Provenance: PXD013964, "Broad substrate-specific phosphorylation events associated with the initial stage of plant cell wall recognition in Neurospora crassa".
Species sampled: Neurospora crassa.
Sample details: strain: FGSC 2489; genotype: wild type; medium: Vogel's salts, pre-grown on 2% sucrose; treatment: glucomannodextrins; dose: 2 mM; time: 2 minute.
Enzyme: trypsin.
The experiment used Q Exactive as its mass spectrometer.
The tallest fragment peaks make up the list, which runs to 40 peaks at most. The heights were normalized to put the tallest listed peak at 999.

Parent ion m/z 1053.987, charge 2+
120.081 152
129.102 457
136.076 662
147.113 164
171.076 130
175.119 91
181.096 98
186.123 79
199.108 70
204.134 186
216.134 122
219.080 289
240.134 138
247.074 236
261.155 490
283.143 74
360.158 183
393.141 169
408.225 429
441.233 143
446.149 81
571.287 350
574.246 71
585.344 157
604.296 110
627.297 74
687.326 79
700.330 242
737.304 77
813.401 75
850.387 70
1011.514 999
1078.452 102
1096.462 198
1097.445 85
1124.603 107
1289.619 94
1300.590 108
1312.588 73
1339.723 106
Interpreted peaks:
* 147.11 = y1+
* 204.13 = y2+
* 261.16 = y3+
* 408.23 = y4+
* 571.29 = y5+
* 700.33 = y6+
* 1011.51 = y9+
* 1124.60 = y10+
* 1339.72 = y12+
* 247.07 = b2+
* 1096.46 = b10+
* 850.39 = b15++
* 129.10 = y1-H2O+
* 186.12 = y2-H2O+
* 1078.45 = b10-H2O+
* 219.08 = a2+
* 181.10 = int(PT-H2O)
* 199.11 = int(PT)
* 216.13 = int(SK)
* 393.14 = int(YGGD)
* 441.23 = int(PTIE)
* 604.30 = int(PTIEY)
* 120.08 = immonium F
* 136.08 = immonium Y
Call: DMYGGDESKIPTIEYFGGK
Estimated confidence: 99%
Modifications: none
Chemical formula: C94H139N21O32S
Theoretical neutral mass: 2105.9616 Da
Explained intensity: 79%
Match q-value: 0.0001
Protein's organism: Neurospora crassa
Stretches of unproven order: D1-M2, Y3-E7, S8-K9, P11-I13